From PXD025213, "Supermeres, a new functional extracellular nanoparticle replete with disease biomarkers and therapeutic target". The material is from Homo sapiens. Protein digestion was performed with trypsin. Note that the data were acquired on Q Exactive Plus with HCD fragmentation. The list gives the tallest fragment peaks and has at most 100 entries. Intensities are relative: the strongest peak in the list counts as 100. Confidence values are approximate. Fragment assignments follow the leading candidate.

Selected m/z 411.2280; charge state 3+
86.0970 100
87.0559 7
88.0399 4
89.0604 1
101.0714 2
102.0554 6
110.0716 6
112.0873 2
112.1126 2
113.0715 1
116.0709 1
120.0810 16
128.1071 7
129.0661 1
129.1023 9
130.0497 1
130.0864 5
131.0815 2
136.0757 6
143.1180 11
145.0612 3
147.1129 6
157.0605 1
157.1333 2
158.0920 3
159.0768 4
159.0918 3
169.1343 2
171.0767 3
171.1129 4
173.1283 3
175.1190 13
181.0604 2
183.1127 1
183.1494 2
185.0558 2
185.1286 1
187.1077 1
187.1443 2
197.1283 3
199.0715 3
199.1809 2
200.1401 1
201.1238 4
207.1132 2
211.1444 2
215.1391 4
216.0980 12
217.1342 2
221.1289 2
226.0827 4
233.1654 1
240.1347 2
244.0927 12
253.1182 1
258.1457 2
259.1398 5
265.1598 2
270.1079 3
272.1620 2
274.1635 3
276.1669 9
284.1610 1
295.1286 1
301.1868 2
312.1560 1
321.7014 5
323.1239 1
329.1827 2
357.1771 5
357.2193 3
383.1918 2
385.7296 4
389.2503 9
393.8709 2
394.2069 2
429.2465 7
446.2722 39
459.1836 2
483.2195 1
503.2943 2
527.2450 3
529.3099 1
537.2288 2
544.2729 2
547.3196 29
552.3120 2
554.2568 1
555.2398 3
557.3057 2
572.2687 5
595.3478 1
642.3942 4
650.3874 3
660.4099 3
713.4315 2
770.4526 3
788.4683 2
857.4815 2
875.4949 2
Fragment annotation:
175.1190: y1
276.1669: y2
389.2503: y3
446.2722: y4
547.3196: y5
274.1635: y5^2
660.4099: y6
788.4683: y8
875.4949: y9
244.0927: b2
357.1771: b3
572.2687: b6
158.0920: y1-NH3
259.1398: y2-NH3
429.2465: y4-NH3
529.3099: y5-H2O
265.1598: y5-H2O^2
642.3942: y6-H2O
321.7014: y6-H2O^2
713.4315: y7-H2O
357.2193: y7-H2O^2
770.4526: y8-H2O
385.7296: y8-H2O^2
857.4815: y9-H2O
226.0827: b2-H2O
483.2195: b5-H2O
554.2568: b6-H2O
555.2398: b6-NH3
87.0559: a1
216.0980: a2
329.1827: a3
544.2729: a6
101.0714: int. GA-CO
129.0661: int. GA
131.0815: int. TG-CO
143.1180: int. GL-CO
145.0612: int. SG
157.1333: int. AL-CO
159.0768: int. TG
171.1129: int. GL
173.1283: int. LS-CO
183.1127: int. LS-H2O
185.1286: int. AL
187.1443: int. LT-CO
197.1283: int. LT-H2O
201.1238: int. LS
215.1391: int. LT
240.1347: int. LSG-H2O
258.1457: int. LSG
272.1620: int. LTG
86.0970: imm L/I
102.0554: imm E
112.0873: imm R-NH3
Sequence: NELSGALTGLTR, firm
Elemental formula: C51H90N16O19
Calculated monoisotopic mass: 1230.6568 Da
Source protein: Threonine--tRNA ligase 1, cytoplasmic (TARS1, P26639)
Position in protein: 443-454
Taxon: Homo sapiens
Measured neutral mass: 1230.662 Da